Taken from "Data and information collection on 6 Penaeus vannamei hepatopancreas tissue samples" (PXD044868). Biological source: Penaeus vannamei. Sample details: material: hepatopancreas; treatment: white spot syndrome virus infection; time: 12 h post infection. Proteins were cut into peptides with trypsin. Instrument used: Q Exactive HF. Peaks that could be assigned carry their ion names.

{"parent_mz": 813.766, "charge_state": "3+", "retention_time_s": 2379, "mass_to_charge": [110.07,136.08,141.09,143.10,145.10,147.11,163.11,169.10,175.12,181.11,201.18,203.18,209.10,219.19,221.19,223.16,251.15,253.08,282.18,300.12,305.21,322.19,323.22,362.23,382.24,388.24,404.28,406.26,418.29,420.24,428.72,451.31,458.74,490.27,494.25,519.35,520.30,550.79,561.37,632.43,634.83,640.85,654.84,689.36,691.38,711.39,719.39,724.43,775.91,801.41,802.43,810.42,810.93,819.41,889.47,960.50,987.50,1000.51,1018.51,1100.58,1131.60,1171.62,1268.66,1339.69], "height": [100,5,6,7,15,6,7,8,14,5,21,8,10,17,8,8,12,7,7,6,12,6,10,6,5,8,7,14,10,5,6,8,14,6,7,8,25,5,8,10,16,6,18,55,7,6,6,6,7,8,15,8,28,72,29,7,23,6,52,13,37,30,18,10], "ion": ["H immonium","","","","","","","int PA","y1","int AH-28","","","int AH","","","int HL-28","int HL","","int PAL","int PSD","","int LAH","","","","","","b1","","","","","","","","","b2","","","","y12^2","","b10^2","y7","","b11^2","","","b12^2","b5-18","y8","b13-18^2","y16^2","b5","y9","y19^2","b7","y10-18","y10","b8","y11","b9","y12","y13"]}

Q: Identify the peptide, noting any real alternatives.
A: [+304.2054]-TNPSDPALAHLESLPTSAGTR, 99%

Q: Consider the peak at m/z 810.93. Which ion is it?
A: Identity of m/z 810.93: y16^2 - the last 16 residues (PALAHLESLPTSAGTR), charge 2+.

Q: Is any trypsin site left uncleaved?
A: Missed sites: 0.

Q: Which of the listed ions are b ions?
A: b1, b2, b5, b7, b8, b9, b10, b11 and b12.